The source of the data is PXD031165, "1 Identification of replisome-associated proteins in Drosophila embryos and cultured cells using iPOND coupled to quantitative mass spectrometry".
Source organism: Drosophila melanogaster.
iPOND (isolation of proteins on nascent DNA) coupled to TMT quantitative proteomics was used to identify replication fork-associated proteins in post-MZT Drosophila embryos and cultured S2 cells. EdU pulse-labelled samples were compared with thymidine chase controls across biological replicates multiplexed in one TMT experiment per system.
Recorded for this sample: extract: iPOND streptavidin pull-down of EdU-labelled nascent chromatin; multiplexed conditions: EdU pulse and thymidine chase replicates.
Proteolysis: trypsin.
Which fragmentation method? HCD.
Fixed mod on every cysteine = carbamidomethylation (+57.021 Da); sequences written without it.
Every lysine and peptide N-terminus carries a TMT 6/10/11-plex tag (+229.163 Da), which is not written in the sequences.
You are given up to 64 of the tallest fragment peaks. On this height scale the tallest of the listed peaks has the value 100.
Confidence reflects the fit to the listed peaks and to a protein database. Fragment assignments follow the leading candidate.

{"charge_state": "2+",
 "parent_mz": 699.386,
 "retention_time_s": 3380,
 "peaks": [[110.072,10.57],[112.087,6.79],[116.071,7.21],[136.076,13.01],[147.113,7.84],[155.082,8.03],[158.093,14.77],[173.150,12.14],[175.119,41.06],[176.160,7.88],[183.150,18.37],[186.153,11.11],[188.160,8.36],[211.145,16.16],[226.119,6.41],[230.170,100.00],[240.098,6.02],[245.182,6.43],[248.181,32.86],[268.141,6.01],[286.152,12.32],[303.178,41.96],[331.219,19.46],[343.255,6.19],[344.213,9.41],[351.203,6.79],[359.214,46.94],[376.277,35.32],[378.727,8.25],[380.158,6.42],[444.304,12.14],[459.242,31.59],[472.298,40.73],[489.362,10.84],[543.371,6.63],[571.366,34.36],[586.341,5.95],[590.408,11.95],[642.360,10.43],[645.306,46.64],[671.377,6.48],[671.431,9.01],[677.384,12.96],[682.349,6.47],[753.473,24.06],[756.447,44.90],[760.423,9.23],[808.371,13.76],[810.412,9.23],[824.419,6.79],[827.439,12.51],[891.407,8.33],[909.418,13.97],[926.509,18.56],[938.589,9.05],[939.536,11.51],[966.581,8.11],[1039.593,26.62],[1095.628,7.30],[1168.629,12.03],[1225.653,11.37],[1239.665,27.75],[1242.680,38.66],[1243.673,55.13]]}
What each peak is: 376.277 (y1 +K) | 489.362 (y2 +L) | 590.408 (y3 +T) | 753.473 (y4 +Y) | 939.536 (y6 +AD) | 344.213 (b1 +N) | 459.242 (b2 +D) | 645.306 (b4 +AD) | 808.371 (b5 +Y) | 909.418 (b6 +T) | 891.407 (b6-H2O) | 136.076 (imm. Y) | 230.170 (tag ion)
Leading candidate: NDADYTLK 0.99
Modified residues: only the fixed ones; Molecular formula: C56[13C]8H102N12[15N]2O20; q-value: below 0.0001; Order taken from the database: A3-D4